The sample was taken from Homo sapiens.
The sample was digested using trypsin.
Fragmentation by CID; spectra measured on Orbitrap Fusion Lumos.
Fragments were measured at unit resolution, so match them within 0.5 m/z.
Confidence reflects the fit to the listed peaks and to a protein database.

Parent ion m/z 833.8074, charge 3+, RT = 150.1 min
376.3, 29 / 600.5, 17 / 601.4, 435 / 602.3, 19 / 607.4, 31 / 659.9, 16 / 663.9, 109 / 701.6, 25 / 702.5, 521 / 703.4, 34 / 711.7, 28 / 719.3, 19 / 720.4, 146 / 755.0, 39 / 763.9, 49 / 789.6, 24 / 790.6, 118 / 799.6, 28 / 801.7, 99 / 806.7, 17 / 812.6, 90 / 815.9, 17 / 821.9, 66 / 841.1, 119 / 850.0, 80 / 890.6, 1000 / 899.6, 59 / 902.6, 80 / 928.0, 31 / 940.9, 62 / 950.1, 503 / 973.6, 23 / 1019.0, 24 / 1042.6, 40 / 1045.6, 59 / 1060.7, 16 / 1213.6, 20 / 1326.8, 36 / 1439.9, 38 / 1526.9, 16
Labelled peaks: 890.6 [b16-18^2+] | 702.5 [y4] | 950.1 [b17^2+] | 601.4 [y3] | 720.4 [b12^2+] | 841.1 [b15-18^2+] | 790.6 [b14-18^2+] | 663.9 [b11^2+] | 801.7 [y5] | 850.0 [b15^2+] | 902.6 [y6] | 899.6 [b16^2+] | 1045.6 [b8] | 763.9 [b13^2+] | 1042.6 [y8-18] | 755.0 [b13-18^2+] | 1439.9 [b12] | 1326.8 [b11] | 703.4 [y4 isotope] | 607.4 [b10^2+] | 376.3 [y1] | 711.7 [b12-18^2+] | 799.6 [b14^2+] | 973.6 [y7] | 1213.6 [b10] | 602.3 [y3 isotope] | 1526.9 [b13] | 1060.7 [y8]
Proposed peptides: {"(tmt)-LNSPTDSTPALLSATVTPQK(tmt)": 0.99}
PTMs: a TMT 6/10/11-plex tag on the N-terminus and a TMT 6/10/11-plex tag on K20
Elemental formula: C104[13C]8H189N25[15N]2O36
Monoisotopic mass: 2498.3998 Da
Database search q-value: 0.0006
Organism: Homo sapiens
Measured neutral mass: 2498.400 Da
Order taken from the database: L1-T8, P9-A10, P18-Q19